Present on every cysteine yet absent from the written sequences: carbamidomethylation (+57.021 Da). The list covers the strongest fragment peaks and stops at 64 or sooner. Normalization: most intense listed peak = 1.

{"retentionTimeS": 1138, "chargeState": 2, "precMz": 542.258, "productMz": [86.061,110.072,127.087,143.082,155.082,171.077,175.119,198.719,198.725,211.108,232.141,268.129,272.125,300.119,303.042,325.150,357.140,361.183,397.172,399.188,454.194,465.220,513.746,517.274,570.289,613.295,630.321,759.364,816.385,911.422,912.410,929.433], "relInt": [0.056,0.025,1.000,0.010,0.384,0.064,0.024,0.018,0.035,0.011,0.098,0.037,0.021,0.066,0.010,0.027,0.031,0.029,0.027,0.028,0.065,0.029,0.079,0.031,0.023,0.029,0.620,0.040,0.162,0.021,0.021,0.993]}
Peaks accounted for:
127.087 a2
143.082 int. P(ox)G-CO
155.082 b2
171.077 int. P(ox)G
175.119 y1
211.108 int. PP(ox)
232.141 y2
268.129 b3
300.119 int. P(ox)GE
325.150 b4
357.140 int. GEP(ox)G
361.183 y3
397.172 int. PP(ox)GE
399.188 int. EP(ox)GV
454.194 b5
465.220 y9 2+
513.746 y10 2+
517.274 y5
613.295 y6-NH3
630.321 y6
759.364 y7
816.385 y8
911.422 y9-H2O
912.410 y9-NH3
929.433 y9
Peptide: GPP(ox)GEP(ox)GVEGR - probable
Modifications: oxidation on P3 and oxidation on P6; Calculated monoisotopic mass: 1082.4993 Da; Order not fixed by the main ion series: G7-V8

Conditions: The digest was prepared with trypsin. Precursors were fragmented using CID; instrument: Q Exactive HF.